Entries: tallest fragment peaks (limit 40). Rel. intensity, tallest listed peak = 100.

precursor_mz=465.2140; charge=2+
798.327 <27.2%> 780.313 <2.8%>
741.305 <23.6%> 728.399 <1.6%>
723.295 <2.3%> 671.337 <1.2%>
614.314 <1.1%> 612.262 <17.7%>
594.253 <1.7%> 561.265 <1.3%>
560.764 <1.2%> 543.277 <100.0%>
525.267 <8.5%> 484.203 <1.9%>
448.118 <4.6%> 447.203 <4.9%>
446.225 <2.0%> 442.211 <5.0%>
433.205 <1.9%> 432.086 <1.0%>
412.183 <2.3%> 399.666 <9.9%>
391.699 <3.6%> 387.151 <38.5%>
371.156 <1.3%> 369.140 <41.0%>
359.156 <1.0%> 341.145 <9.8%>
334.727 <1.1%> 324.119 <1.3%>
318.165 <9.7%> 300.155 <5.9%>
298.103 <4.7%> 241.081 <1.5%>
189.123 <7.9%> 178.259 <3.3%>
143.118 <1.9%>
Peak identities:
189.123  y2 +GI
318.165  y3 +E
446.225  y4 +Q
543.277  y5 +P
614.314  y6 +A
671.337  y7 +G
387.151  b4
484.203  b5 +P
612.262  b6 +Q
741.305  b7 +E
798.327  b8 +G
300.155  y3-H2O
525.267  y5-H2O
241.081  b2-H2O
298.103  b3-H2O
369.140  b4-H2O
594.253  b6-H2O
723.295  b7-H2O
780.313  b8-H2O
359.156  a4
412.183  internal-PQEG
Putative IDs:
1. EEGAPQEGI, confident, 99%
Mods: none
Calculated monoisotopic mass: 928.4138 Da
Precursor error: -0.4 ppm
Explained intensity: 85%
Organism: Homo sapiens

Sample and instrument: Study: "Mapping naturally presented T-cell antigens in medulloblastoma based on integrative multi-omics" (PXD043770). The sample was taken from Homo sapiens. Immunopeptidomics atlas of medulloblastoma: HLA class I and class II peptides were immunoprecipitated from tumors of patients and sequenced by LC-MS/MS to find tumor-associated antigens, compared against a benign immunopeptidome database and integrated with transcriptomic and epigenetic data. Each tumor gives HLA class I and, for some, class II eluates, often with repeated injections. Conditions of this sample: material: brain tumor tissue; clinical group: medulloblastoma; extract: HLA class I immunoprecipitation (W6/32). Peptides analyzed as is, no protease digest. Precursors were fragmented using CID; instrument: Orbitrap Fusion Lumos.